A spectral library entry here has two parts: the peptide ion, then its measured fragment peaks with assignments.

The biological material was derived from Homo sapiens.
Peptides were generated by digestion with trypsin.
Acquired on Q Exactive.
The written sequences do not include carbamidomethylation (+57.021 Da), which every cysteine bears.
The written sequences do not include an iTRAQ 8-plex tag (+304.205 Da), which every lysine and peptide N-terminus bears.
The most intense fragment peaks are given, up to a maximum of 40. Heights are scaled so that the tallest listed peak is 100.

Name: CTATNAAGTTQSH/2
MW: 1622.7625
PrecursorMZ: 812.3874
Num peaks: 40
110.072 46 immonium H
143.100 8
145.100 6
147.109 6
156.077 71 y1
158.081 13
160.088 47
161.111 9
162.095 100
163.111 5
194.125 7
201.184 9
203.183 5
205.136 5
219.192 6
225.098 19 y2-H2O
243.109 32 y2
300.174 5
354.141 8 y3-NH3
374.232 10
431.251 14
437.247 6 a1
462.229 15
465.240 12 b1
472.215 6 y4
475.260 15
499.389 9
566.286 5 b2
603.420 23
612.411 10
637.327 9 b3
696.429 9
697.409 5
707.450 33
712.425 8
721.447 5
738.369 5 b4
852.414 15 b5
923.448 14 b6
994.488 10 b7
Posterior probability: 0.99

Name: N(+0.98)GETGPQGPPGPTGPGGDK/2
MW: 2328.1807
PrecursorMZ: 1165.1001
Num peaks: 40
139.087 7
141.093 14
143.100 31
145.100 28
145.110 17
147.109 23
160.088 30
162.094 23
163.098 26
163.111 16
201.181 52
203.184 20
205.190 6
219.191 24
221.195 7
305.207 11
362.230 24
404.276 21
420.236 100 b1
449.264 6 a2
451.313 34 y1
520.299 6
606.299 18 b3
707.348 6 b4
755.428 6
764.369 8 b5
777.438 8 y5
834.449 12 y6
882.456 52
903.968 6
962.498 6
1032.558 6 y8
1046.498 22 b8
1047.522 6
1089.575 6 y9
1119.601 6
1186.631 7 y10
1187.592 15
1283.672 14 y11
1459.679 8
Posterior probability: 0.99